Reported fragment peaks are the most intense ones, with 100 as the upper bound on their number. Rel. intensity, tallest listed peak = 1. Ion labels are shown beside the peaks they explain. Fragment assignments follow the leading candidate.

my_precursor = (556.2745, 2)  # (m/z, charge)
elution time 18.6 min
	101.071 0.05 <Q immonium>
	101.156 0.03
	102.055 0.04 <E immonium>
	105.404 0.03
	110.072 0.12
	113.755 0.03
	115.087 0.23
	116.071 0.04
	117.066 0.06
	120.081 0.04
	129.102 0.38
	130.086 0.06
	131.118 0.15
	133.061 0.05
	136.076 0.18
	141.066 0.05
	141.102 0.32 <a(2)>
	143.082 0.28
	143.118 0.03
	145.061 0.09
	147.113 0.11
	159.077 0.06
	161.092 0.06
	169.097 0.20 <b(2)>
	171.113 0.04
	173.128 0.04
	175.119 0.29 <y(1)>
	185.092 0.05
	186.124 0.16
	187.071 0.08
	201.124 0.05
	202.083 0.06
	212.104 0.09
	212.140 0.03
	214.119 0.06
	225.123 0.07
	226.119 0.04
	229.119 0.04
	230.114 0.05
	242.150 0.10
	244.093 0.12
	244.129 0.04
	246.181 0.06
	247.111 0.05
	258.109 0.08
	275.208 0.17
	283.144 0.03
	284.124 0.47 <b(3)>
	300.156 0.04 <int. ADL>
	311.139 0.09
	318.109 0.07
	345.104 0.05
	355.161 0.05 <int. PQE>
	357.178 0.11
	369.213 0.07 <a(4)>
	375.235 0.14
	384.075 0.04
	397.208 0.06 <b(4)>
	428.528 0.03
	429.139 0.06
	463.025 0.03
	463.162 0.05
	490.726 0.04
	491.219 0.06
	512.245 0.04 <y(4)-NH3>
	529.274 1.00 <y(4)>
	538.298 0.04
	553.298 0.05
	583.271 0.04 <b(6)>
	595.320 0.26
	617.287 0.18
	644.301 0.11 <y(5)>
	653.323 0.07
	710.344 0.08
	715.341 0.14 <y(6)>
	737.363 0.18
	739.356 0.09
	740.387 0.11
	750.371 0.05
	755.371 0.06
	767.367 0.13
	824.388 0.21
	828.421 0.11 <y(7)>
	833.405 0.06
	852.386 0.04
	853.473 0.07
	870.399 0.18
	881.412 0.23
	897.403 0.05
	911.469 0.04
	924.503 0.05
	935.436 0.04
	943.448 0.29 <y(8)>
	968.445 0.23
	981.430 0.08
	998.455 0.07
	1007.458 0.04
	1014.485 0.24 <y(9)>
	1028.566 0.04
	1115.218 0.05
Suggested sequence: PADLADPQER - 99%
Modified residues: none
Molecular formula: C46H74N14O18
Theoretical neutral mass: 1110.5306 Da
Share of listed intensity explained: 33%
Protein: Probable short-chain type dehydrogenase/reductase (Rv2509, I6Y9I3)
Location: 65-74

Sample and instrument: Organisms in this study: Homo sapiens and Mycobacterium tuberculosis H37Rv. Recorded for this sample: material: exhaled breath condensate; extract: total protein, trypsin digest. The proteins underwent trypsin digestion. The instrument used was Q Exactive HF-X.